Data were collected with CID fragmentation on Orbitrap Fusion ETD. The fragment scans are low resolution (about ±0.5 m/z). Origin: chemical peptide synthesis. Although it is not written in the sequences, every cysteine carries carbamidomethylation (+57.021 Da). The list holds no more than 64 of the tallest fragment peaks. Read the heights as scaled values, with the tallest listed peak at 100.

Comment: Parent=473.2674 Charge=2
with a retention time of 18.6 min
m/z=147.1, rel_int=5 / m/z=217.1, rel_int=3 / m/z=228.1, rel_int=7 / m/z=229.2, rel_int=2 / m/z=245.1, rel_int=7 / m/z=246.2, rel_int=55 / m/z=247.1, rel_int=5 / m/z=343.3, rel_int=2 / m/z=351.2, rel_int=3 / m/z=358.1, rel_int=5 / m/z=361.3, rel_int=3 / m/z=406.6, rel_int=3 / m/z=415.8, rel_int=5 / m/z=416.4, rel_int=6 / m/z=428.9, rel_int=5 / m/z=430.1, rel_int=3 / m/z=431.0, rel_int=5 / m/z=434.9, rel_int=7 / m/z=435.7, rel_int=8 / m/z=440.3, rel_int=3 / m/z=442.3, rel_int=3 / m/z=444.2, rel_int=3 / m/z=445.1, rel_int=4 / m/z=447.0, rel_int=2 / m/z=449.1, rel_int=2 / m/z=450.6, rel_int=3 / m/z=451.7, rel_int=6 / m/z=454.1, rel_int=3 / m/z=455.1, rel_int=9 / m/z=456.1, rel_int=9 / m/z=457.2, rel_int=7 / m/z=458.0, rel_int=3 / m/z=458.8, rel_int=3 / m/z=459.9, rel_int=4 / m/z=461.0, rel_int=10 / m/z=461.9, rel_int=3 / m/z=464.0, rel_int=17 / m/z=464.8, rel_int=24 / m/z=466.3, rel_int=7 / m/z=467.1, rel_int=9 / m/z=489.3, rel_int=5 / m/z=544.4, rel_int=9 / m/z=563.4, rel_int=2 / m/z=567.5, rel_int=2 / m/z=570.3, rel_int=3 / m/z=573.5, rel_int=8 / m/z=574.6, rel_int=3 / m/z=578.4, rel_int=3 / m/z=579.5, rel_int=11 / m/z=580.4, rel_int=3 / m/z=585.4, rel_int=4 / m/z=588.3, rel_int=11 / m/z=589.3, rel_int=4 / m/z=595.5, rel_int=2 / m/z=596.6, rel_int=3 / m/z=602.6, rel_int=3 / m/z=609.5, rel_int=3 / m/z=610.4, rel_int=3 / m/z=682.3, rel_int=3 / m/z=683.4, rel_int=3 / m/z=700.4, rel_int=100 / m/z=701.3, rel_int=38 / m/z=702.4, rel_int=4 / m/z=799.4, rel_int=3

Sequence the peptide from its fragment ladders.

The precursor has m/z 473.2674 and charge 2+, which gives a neutral mass of 944.520 Da.

The y ladder begins at 19.018 (water plus a proton) and is read from the C-terminus:
y1 147.1: +128.1 = K/Q
y2 246.2: +99.1 = V
y3 361.3: +115.1 = D
y4 489.3: +128.0 = K/Q
y5 588.3: +99.0 = V
From the last y ion to the whole peptide (MH+): 357.2 = an open gap

For the b series, read from the N-terminus and start from a proton (1.007):
b2 245.1: +244.1 = perhaps D + E, or F + P, or L/I + M, or M(+15.99) + P (order unknown)
b3 358.1: +113.0 = L/I
b5 585.4: +227.3 = perhaps A + R, or K/Q + V, or L/I + N (order unknown)
b6 700.4: +115.0 = D
b7 799.4: +99.0 = V
Remaining mass between the last b ion and MH+ - H2O: 128.1 = K/Q

So far the sequence reads [gap 244.1]LV(K/Q)DV(K/Q), with masses in place of the unread parts. I and L are not distinguished.

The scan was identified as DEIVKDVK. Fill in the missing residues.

DE accounts for the 244.1 gap (calc. 244.070).
Total: 944.518 Da calculated, 944.520 Da from the precursor.

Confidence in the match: 0.99
Annotation:
- y1, 147.1
- a2, 217.1
- b2, 245.1
- y2, 246.2
- b3, 358.1
- y3, 361.3
- y4, 489.3
- y5-H2O, 570.3
- b5, 585.4
- y5, 588.3
- y5+i, 589.3
- b6-H2O, 682.3
- b6, 700.4
- b7, 799.4